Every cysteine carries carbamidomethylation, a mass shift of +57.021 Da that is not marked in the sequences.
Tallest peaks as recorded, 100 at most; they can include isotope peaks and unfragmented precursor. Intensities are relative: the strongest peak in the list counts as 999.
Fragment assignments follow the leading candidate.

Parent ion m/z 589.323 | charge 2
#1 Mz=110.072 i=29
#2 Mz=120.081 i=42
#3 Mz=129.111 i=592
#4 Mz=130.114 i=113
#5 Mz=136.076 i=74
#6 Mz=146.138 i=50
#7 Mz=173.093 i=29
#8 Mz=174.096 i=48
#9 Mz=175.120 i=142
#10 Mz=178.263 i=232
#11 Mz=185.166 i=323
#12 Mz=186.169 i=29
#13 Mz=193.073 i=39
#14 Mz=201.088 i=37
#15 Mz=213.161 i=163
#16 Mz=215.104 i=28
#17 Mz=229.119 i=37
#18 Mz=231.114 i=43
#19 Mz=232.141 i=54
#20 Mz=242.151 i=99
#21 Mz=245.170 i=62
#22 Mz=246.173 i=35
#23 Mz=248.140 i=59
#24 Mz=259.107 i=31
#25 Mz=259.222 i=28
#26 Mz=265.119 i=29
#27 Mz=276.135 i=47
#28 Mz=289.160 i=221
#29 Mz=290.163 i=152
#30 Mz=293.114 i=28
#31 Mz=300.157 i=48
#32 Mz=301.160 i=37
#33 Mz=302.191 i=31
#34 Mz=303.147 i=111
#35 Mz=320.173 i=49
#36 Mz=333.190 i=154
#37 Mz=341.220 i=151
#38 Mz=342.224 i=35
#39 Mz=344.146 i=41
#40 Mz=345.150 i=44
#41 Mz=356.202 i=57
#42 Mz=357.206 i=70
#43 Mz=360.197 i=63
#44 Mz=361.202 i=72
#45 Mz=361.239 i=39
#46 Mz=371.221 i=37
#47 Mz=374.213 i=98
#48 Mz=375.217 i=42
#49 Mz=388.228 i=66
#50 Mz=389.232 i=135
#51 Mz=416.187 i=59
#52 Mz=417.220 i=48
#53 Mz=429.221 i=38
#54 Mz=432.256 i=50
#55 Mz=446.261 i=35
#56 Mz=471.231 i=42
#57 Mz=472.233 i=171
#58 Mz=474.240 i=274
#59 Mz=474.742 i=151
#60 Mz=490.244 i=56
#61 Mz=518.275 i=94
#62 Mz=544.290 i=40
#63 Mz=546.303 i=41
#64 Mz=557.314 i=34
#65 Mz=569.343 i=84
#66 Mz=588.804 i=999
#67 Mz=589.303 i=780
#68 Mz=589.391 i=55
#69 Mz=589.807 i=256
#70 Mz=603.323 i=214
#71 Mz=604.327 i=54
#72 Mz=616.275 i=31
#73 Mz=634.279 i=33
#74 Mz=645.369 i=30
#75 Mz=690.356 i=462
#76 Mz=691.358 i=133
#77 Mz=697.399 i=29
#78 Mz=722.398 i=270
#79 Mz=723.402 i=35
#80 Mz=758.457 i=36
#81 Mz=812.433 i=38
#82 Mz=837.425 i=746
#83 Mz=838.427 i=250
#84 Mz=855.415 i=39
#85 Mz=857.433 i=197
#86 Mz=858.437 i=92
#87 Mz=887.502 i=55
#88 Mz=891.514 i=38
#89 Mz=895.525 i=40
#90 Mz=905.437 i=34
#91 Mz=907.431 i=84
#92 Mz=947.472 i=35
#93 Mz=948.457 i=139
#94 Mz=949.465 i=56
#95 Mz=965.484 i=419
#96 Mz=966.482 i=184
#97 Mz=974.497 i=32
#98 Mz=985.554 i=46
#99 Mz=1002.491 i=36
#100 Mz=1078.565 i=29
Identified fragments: 175.120 is y1 +R, 232.141 is y2 +G, 333.190 is y3 +T, 432.256 is y4 +V, 546.303 is y5 +N, 603.323 is y6 +G, 690.356 is y7 +S, 837.425 is y8 +F, 965.484 is y9 +Q, 1078.565 is y10 +L, 213.161 is b2 +VL, 341.220 is b3 +Q, 947.472 is y9-H2O, 948.457 is y9-NH3, 474.240 is y9-H2O²⁺, 557.314 is b5-H2O, 185.166 is a2, 242.151 is int LQ, 248.140 is int QF-CO, 259.107 is int SGN, 276.135 is int QF, 120.081 is immonium F, 186.169 is a2 13C, 342.224 is b3 13C, 474.742 is y9-H2O²⁺ 13C, 604.327 is y6 13C, 691.358 is y7 13C, 838.427 is y8 13C, 949.465 is y9-NH3 13C, 966.482 is y9 13C
Peptide: VLQFSGNVTGR, 99%
Mods: none; Calculated monoisotopic mass: 1176.6251 Da; Explained intensity: 40%; Species: Rhizobium etli; Precursor neutral mass: 1176.631 Da; Residues whose order the peaks leave open: none

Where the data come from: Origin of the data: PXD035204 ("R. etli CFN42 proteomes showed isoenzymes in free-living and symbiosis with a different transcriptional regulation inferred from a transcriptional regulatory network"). Derived from Rhizobium etli CFN 42. Sample details: strain: CFN42; material: bacteroids from root nodules; setting: symbiosis with Phaseolus vulgaris; time: 18 days post-inoculation. The peptides come from proteins digested with trypsin. How were the spectra acquired? On LTQ, using HCD.